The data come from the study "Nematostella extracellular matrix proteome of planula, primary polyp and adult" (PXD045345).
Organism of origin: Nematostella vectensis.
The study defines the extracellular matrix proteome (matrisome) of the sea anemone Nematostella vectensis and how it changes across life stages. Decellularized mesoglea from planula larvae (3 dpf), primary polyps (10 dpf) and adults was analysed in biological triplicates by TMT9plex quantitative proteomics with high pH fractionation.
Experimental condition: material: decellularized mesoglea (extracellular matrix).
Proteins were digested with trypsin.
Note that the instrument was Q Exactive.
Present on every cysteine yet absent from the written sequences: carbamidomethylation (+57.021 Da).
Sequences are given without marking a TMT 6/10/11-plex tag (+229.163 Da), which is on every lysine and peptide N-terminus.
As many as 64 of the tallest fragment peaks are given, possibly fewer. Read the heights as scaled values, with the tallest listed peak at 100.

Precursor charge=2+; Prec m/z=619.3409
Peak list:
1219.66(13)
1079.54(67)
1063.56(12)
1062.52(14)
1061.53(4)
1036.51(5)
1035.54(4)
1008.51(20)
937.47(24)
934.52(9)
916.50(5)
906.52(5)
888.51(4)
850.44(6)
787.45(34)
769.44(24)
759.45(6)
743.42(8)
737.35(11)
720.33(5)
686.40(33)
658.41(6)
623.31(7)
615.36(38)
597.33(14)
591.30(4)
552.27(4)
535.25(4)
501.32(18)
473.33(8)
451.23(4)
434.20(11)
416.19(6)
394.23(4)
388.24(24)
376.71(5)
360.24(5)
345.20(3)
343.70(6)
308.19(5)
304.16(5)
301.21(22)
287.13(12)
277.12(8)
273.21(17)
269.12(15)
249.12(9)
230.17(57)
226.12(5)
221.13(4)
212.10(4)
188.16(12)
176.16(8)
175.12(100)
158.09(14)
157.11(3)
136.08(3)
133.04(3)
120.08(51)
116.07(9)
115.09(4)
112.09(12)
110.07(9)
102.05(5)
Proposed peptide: ASINATFER, probability 0.99
Modified residues: only the fixed ones | Calculated monoisotopic mass: 1236.6665 Da | Precursor error: +0.6 ppm | Protein match: Dynein intermediate chain 3, ciliary (NEMVEDRAFT_v1g186877, A7S8B8) | Residues: 490-498 | Species: Nematostella vectensis | Neutral mass: 1236.667 Da
Ions assigned: 175.12 (y1), 230.17 (tag ion), 120.08 (imm F), 615.36 (b4), 787.45 (b6), 686.40 (b5), 937.47 (y8), 769.44 (b6-H2O), 388.24 (b2), 301.21 (b1), 501.32 (b3), 273.21 (a1), 158.09 (y1-NH3), 1063.56 (b8), 287.13 (y2-NH3), 112.09 (imm R-NH3), 434.20 (y3-NH3), 737.35 (y6), 934.52 (b7), 249.12 (internal-TF), 277.12 (internal-FE), 473.33 (a3), 623.31 (y5), 658.41 (a5), 850.44 (y7), 759.45 (a6), 102.05 (imm E), 304.16 (y2), 360.24 (a2), 906.52 (a7), 720.33 (y6-NH3), 916.50 (b7-H2O), 221.13 (internal-TF-CO), 451.23 (y3), 552.27 (y4), 535.25 (y4-NH3), 157.11 (y1-H2O)